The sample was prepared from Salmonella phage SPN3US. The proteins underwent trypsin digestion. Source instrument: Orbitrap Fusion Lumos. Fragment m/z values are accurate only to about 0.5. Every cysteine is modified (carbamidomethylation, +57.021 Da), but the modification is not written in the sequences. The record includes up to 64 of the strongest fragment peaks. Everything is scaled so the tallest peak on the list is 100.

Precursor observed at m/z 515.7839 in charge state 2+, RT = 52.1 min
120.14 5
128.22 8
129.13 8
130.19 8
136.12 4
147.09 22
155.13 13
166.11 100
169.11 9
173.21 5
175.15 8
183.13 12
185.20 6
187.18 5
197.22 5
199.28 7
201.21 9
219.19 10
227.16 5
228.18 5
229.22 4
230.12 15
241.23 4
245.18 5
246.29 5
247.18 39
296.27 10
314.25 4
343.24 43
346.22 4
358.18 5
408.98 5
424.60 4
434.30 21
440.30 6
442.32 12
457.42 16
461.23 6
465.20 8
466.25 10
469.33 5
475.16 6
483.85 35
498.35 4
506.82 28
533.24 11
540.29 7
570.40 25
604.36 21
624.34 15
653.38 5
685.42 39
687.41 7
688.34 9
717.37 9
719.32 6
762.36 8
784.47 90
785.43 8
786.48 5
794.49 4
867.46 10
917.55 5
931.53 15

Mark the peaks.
{"147.09": "y1", "246.29": "y2", "343.24": "y3", "570.40": "y5", "685.42": "y6", "784.47": "y7", "931.53": "y8", "466.25": "y8²⁺", "247.18": "b2", "346.22": "b3", "461.23": "b4", "688.34": "b6", "785.43": "b7", "129.13": "y1-H2O", "228.18": "y2-H2O", "440.30": "y4-NH3", "230.12": "b2-NH3", "867.46": "b8-NH3", "219.19": "a2", "457.42": "y4 or y8-H2O²⁺", "506.82": "precursor-H2O²⁺", "786.48": "b7 13C"}

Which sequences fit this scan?
  VM[Oxidation]VDINPVK	firm

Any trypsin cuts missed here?
None.

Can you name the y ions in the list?
y1, y2, y3, y5, y6, y7 and y8.